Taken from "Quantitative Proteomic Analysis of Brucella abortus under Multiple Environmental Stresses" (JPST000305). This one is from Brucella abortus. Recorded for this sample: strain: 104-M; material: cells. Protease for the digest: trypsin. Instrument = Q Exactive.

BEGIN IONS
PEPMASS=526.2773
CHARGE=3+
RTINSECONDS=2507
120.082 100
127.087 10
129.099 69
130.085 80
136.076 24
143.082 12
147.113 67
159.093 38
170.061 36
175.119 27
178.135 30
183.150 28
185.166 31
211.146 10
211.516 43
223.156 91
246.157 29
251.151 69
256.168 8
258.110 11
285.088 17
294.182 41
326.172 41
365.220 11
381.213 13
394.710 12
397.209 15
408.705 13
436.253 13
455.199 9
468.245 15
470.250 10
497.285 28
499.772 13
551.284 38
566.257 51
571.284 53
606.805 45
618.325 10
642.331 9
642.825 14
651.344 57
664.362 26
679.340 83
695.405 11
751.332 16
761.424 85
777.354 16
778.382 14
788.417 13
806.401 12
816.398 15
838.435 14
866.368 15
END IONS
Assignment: HIEEGLHPIDAAFK
Assignment confidence: 0.99
Modifications: none
Calculated mass: 1575.8045 Da
Mass error: +3.5 ppm
Bonds covered: 10 of 13
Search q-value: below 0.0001
Source protein: AcrB/AcrD/AcrF multidrug efflux protein (BruAb1_1094, Q57D49)
Taxon: Brucella abortus
Observed mass: 1575.810 Da
Stretches of unproven order: H1-I2, E3-G5
Assigned peaks: immonium F = 120.08; y1-NH3 = 130.09; internal-AA = 143.08; y1 = 147.11; internal-PI-CO = 183.15; internal-PI = 211.15; a2 = 223.16; b2 = 251.15; internal-DAA = 258.11; y2 = 294.18; internal-PID = 326.17; y3 = 365.22; y7^2 = 381.21; internal-PIDA = 397.21; b7^2 = 408.71; y4 = 436.25; internal-PIDAA = 468.25; y9-H2O^2 = 497.29; y5 = 551.28; b5 = 566.26; b10^2 = 571.28; b11^2 = 606.81; b12^2 = 642.33; a6 = 651.34; y6 = 664.36; b6 = 679.34; y7 = 761.42; b7 = 816.40